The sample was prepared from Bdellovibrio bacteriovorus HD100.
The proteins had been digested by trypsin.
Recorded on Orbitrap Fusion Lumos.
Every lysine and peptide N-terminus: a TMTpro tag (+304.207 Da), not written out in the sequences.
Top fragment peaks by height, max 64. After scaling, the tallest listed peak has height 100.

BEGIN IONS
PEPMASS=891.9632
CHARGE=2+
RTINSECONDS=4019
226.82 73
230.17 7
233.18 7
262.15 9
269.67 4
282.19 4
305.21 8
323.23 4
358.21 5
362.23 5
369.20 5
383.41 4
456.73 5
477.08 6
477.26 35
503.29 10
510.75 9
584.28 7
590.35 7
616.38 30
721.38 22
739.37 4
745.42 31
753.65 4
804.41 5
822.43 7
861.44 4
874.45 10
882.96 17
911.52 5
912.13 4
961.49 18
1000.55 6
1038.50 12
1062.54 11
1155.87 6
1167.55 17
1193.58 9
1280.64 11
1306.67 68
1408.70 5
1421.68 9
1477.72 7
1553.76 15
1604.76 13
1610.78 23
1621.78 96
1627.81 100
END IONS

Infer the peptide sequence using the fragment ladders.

Precursor record: m/z 891.9632 | charge 2+ | neutral mass 1781.912 Da.

y ions in order from the C-terminus, measured from water plus a proton (19.018):
y(n) 503.29: +484.27 = a stretch that the mass alone does not identify
y(n) 616.38: +113.09 = L/I
y(n) 745.42: +129.04 = E
y(n) 874.45: +129.03 = E
y(n) 961.49: +87.04 = S
y(n) 1062.54: +101.05 = T
y(n) 1193.58: +131.04 = M
y(n) 1306.67: +113.09 = L/I
y(n) 1421.68: +115.01 = D
Last y ion to whole peptide (MH+): 361.24 = G with the terminal +304.21

Here is the b series, read from the N-terminus and starting from a proton (1.007):
b1 362.23: +361.22 = G with the terminal +304.21
b2 477.26: +115.03 = D
b3 590.35: +113.09 = L/I
b4 721.38: +131.03 = M
b5 822.43: +101.05 = T
b7 1038.50: +216.07 = a gap (could be D + T, or E + S, in either order)
b8 1167.55: +129.05 = E
b9 1280.64: +113.09 = L/I
b(n) 1408.70: +128.06 = a gap (could be Q, or A + G, in either order)
From the end of the b ladder to the whole peptide (MH+, less water): 356.21 = a stretch that the mass alone does not identify

Together the steps give GDLMTSEEL[128.06 Da][356.21 Da], with each open stretch written as its mass. Mass does not tell L from I, so L stands for either.

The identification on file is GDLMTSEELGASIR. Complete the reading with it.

128.06 Da is GA, whose residues add up to 128.059.
356.21 Da is SIR, whose residues add up to 356.217.
Whole peptide: calculated 1781.915 Da, measured 1781.912.

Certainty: firm, 99%
Peak identities: 1306.67 y12, 477.26 b2, 745.42 y7, 616.38 y6, 721.38 b4, 961.49 y9, 882.96 p-H2O²⁺, 1167.55 b8, 1038.50 b7, 1062.54 y10, 1280.64 b9, 874.45 y8, 503.29 y5, 1193.58 y11, 1421.68 y13, 305.21 tag ion, 1477.72 b12-H2O, 590.35 b3, 822.43 b5, 362.23 b1, 1408.70 b11, 358.21 y3-NH3